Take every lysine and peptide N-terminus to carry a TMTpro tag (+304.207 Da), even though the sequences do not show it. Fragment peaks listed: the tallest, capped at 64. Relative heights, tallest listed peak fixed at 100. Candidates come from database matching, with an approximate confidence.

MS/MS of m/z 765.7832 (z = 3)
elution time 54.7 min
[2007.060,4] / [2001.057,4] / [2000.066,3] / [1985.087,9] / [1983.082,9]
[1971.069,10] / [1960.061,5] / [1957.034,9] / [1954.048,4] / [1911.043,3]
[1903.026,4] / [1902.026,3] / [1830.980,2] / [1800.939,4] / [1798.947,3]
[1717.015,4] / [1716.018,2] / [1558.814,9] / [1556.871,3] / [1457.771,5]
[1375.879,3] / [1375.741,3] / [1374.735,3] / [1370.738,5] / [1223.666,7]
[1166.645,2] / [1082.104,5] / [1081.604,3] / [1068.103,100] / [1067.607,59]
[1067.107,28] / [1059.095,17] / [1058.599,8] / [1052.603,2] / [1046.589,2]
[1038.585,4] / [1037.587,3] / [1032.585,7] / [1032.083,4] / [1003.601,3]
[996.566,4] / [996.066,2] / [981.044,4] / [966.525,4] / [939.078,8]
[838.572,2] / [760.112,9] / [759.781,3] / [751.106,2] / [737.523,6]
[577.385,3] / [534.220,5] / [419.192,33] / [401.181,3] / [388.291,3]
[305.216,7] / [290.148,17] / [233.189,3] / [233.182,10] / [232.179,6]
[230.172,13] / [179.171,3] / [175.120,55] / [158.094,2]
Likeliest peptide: KTSFGSLKDEDR
Match confidence: firm, 99%
Competing matches: none found
Chemical formula: C82[13C]21H170N20[15N]6O31
Calculated mass: 2294.3052 Da
Mass error: +9.8 ppm
Bonds covered: 10 of 11
Source protein: NADH dehydrogenase [ubiquinone] flavoprotein 1, mitochondrial (Ndufv1, Q91YT0)
Location: 29-40
Neutral mass: 2294.328 Da
Labelled peaks: y(1)-NH3 158.094, y(1) 175.120, y(2) 290.148, tag ion 305.216, y(3)-H2O 401.181, y(3) 419.192, y(4) 534.220, b(1) 737.523, p-H2O+++ 759.781, p-NH3+++ 760.112, b(2) 838.572, b(9)++ 939.078, y(5) 966.525, b(10)++ 1003.601, b(11)-NH3++ 1052.603, y(7) 1166.645, y(8) 1223.666, y(9) 1370.738, y(10) 1457.771, y(11) 1558.814

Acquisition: Taxon: Mus musculus. Sample details: run type: fraction series; material: neocortex; fraction: basic pH fraction 20. The protease used was trypsin. Note that the data were acquired on Orbitrap Exploris 480 with HCD fragmentation.